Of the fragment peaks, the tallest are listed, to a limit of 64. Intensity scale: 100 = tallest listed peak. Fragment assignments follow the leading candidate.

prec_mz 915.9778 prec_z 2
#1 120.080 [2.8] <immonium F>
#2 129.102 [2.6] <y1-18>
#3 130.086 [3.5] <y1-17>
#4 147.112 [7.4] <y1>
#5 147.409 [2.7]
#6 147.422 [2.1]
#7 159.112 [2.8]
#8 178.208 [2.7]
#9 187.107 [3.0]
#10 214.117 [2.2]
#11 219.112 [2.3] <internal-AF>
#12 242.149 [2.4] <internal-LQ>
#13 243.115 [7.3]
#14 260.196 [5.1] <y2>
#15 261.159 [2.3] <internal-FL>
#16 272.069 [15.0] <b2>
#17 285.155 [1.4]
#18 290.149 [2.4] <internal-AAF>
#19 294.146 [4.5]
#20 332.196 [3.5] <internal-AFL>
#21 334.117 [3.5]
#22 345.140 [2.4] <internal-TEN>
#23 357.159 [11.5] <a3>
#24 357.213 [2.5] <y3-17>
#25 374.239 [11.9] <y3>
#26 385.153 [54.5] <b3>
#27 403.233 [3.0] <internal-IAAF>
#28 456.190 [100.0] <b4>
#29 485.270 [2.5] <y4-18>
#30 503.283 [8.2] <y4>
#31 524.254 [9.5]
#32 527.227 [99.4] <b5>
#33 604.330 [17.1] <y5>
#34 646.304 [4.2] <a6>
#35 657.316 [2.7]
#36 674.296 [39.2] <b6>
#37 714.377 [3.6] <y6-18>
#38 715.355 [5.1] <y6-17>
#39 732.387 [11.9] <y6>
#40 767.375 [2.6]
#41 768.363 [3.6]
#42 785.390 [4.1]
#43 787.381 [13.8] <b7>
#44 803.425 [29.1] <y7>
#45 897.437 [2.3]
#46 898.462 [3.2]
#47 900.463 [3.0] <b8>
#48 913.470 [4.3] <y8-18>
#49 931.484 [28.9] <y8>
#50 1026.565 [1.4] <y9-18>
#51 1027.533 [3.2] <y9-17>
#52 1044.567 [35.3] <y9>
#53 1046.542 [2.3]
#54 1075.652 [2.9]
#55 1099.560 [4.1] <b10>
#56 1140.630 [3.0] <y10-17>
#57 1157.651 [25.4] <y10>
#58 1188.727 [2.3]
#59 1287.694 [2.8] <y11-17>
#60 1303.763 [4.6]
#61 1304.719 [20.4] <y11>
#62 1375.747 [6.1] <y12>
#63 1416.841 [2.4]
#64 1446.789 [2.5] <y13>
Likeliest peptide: (-17.03)-QC(+57.02)IAAFLLQAQTENIK
ID confidence: secure
Modified residues: cyclisation to pyroglutamate on the N-terminus and carbamidomethylation on C2
Molecular formula: C81H131N21O25S
Calculated mass: 1829.9346 Da
Mass error: +3.5 ppm
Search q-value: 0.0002
Measured neutral mass: 1829.941 Da

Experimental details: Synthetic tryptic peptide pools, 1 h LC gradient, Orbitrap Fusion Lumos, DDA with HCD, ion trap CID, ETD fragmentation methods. The sample: run type: standard; material: synthetic tryptic peptide pool. Peptides were fragmented with HCD. No biological sample was used; the peptides were synthesised.